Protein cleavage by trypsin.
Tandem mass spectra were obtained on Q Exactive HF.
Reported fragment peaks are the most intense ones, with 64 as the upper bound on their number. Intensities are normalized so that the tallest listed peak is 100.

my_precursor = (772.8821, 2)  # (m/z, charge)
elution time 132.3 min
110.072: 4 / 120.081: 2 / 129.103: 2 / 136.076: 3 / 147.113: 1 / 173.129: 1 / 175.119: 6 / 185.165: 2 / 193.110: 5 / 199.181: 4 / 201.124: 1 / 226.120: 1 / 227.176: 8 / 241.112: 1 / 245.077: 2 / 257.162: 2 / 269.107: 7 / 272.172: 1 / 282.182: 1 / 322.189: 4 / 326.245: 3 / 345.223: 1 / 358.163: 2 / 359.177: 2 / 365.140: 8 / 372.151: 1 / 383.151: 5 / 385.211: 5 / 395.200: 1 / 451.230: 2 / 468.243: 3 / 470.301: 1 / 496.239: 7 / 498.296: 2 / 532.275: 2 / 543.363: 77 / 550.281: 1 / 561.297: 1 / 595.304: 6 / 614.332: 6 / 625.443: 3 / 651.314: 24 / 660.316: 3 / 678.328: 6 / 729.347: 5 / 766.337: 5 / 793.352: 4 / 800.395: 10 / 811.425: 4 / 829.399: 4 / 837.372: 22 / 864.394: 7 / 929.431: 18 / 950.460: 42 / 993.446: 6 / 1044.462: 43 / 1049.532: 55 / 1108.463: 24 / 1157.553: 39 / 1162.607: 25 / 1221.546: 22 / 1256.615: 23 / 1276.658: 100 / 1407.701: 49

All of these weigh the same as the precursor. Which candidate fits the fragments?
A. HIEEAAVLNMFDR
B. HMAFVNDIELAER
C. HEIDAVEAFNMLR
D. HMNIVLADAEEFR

Candidate D. Tally of matched b and y ions: 3 for A, 4 for B, 2 for C and 15 for D.

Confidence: 0.99
Peak annotations:
1276.658  y11
1049.532  y9
1407.701  y12
950.460  y8
1162.607  y10
651.314  y5
837.372  y7
365.140  b3-H2O
269.107  b2
496.239  b4
595.304  b5
175.119  y1
383.151  b3
766.337  y6
110.072  Imm-H
322.189  y2
468.243  a4
326.245  IVL internal
451.230  y3
120.081  Imm-F
359.177  MNI internal
241.112  a2